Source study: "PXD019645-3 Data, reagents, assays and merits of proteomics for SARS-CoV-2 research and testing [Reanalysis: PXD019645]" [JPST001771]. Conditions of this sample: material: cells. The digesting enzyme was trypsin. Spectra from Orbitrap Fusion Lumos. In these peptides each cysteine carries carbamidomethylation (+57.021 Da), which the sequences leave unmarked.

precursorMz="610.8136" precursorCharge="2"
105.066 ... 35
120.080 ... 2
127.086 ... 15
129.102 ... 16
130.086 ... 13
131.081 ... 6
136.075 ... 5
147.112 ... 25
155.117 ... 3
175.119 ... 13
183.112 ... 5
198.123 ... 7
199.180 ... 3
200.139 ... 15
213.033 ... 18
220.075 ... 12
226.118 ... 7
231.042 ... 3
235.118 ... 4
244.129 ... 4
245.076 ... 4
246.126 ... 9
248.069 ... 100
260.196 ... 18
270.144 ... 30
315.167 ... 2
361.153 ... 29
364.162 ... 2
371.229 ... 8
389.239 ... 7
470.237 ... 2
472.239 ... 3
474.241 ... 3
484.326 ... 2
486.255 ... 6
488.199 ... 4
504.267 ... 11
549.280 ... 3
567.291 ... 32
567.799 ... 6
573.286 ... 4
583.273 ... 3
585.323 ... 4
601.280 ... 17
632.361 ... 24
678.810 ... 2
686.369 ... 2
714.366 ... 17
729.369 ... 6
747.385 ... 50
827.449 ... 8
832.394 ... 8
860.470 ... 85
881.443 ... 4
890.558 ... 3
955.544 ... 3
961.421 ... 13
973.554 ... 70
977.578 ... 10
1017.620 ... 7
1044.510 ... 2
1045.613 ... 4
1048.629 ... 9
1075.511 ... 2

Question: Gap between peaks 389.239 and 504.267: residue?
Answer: Measured gap 115.028 versus residue mass 115.027: a match to aspartate (D).

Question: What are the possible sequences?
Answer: {"SCIIDKDELK": "near certain, 99%"}

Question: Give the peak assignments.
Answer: 147.112 (y1), 260.196 (y2), 389.239 (y3), 504.267 (y4), 632.361 (y5), 747.385 (y6), 860.470 (y7), 973.554 (y8), 567.291 (y9(2+)), 248.069 (b2), 361.153 (b3), 474.241 (b4), 961.421 (b8), 129.102 (y1-18), 130.086 (y1-17), 371.229 (y3-18), 486.255 (y4-18), 729.369 (y6-18), 955.544 (y8-18), 220.075 (a2), 244.129 (int DK), 245.076 (int DE), 472.239 (int IDKD), 488.199 (int DKDE)

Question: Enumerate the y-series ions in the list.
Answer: y1, y2, y3, y4, y5, y6, y7, y8 and y9.

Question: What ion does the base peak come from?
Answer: m/z 248.069 corresponds to b2, i.e. the first 2 residues (SC), charge 1+.